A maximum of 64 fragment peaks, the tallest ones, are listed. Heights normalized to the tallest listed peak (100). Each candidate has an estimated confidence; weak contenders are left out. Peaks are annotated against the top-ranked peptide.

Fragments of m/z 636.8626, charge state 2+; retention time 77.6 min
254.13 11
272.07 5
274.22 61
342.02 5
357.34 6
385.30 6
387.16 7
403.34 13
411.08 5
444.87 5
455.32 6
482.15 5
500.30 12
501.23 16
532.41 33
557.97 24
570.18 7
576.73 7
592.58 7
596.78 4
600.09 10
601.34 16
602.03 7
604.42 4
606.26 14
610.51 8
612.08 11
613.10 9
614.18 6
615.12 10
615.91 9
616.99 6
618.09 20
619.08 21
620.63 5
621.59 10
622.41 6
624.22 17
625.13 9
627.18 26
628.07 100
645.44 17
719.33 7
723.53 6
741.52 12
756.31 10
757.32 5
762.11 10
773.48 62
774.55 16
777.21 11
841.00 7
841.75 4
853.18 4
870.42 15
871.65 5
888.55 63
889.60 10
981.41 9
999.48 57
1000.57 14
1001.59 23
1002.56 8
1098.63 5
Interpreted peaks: precursor-H2O^2+ at 628.07 | y7 at 888.55 | y6 at 773.48 | y2 at 274.22 | b9 at 999.48 | y4 at 532.41 | y9^2+ at 557.97 | y8 at 1001.59 | y5 at 645.44 | y8^2+ at 501.23 | y10^2+ at 601.34 | y6 13C at 774.55 | b8 at 870.42 | b9 13C at 1000.57 | y3 at 403.34 | b7 at 741.52 | b5 at 500.30 | b3-H2O at 254.13 | y7 13C at 889.60 | y8 13C at 1002.56 | y6^2+ at 387.16 | b7-H2O at 723.53 | a4 at 357.34 | b10 at 1098.63 | b3 at 272.07 | y7^2+ at 444.87
Assignment: ASLLDKIEEVR
Estimated probability: 99%
Modifications: none; Chemical formula: C55H97N15O19; Precursor error: +1.7 ppm; Explained intensity: 65%; Bond coverage: 10 of 10; Protein match: Kinesin-like protein KAR3 (KAR3, P17119); Position in protein: 221-231; Neutral mass: 1271.711 Da; Order not fixed by the main ion series: none

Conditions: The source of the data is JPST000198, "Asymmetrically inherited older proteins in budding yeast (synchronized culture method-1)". Species of origin: Saccharomyces cerevisiae. Sample details: material: daughter cells; treatment: alpha-factor synchronization; time: one cell cycle after G1 release; fraction: fraction 5. Proteolytic enzyme: trypsin. The instrument used was LTQ Orbitrap. Fragment masses are of low resolution, good to about 0.5 m/z.